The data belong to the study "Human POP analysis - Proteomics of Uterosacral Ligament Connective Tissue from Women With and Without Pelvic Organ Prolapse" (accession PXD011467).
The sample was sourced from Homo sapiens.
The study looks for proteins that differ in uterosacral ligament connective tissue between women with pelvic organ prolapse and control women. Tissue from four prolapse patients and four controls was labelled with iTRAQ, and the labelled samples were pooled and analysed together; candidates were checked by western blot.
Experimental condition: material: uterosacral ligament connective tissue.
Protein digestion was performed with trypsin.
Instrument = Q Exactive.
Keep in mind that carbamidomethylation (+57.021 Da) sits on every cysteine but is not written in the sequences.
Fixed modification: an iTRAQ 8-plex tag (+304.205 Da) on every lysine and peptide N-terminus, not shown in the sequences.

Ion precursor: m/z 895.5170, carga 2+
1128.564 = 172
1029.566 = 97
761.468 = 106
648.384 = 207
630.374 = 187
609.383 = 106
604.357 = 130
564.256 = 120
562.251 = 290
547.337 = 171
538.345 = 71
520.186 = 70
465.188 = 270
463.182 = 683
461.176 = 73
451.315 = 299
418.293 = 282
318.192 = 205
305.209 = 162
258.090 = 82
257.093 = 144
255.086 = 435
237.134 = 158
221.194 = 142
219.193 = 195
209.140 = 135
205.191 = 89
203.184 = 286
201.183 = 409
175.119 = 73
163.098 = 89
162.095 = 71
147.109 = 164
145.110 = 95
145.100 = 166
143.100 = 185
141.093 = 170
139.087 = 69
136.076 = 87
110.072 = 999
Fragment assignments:
- 136.076: immonium Y
- 305.209: tag ion
- 418.293: b1
- 451.315: y1
- 547.337: b2
- 630.374: b3-H2O
- 648.384: b3
- 761.468: b4
- 1029.566: y6
Interpretation: IETIPNGYFK (98%)
Modified residues: only the fixed ones
Elemental formula: C70[13C]14H132N18[15N]2O22
Calculated mass: 1789.0235 Da
Mass error: -2.3 ppm
Intensity explained: 20%
Bonds covered: 5 of 9
Measured neutral mass: 1789.019 Da
Order not fixed by the main ion series: P5-F9